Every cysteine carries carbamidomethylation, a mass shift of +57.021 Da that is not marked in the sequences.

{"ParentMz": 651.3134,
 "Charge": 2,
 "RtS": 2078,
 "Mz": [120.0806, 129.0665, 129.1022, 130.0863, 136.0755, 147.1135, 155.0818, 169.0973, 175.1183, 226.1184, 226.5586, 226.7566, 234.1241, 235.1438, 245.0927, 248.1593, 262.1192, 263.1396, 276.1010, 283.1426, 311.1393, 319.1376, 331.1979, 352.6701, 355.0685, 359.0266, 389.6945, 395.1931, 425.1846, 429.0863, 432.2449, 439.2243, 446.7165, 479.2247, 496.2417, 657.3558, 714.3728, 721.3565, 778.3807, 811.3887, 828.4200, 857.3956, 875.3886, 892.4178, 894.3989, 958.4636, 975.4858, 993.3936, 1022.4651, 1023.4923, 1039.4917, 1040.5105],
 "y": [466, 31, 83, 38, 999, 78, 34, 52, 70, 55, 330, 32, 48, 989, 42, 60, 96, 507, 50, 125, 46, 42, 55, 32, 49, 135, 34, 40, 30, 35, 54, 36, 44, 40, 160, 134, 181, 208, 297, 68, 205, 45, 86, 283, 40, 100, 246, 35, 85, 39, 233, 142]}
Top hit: VYFNGPQTM[Oxidation]TK
Estimated confidence: almost certain
Precursor error: +0.1 ppm
Bond coverage: 8 of 10
Protein match: MarR family transcriptional regulator (CBS1_02130, A0ABX5QQG9)
Organism: Fervidobacterium changbaicum
Fragment annotation:
120.0806  imm. F
129.1022  y1-H2O
130.0863  y1-NH3
136.0755  imm. Y
147.1135  y1
155.0818  internal GP
226.1184  internal PQ
234.1241  internal FN-CO
235.1438  a2
248.1593  y2
262.1192  internal FN
263.1396  b2
283.1426  internal GPQ
311.1393  internal YF
331.1979  y3-CH4SO
352.6701  y6-NH3²⁺
389.6945  y7²⁺
395.1931  y3
425.1846  internal YFN
432.2449  y4-CH4SO
446.7165  y8²⁺
479.2247  y4-NH3
496.2417  y4
657.3558  y6-CH4SO
721.3565  y6
778.3807  y7
828.4200  y8-CH4SO
875.3886  y8-NH3
892.4178  y8
975.4858  y9-CH4SO
1022.4651  y9-NH3
1039.4917  y9

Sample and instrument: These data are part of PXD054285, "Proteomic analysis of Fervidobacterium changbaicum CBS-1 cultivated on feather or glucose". Species: Fervidobacterium changbaicum. Conditions of this sample: strain: CBS-1; genome: CP026721. Protein cleavage by trypsin. The spectra were recorded on Orbitrap Exploris 480.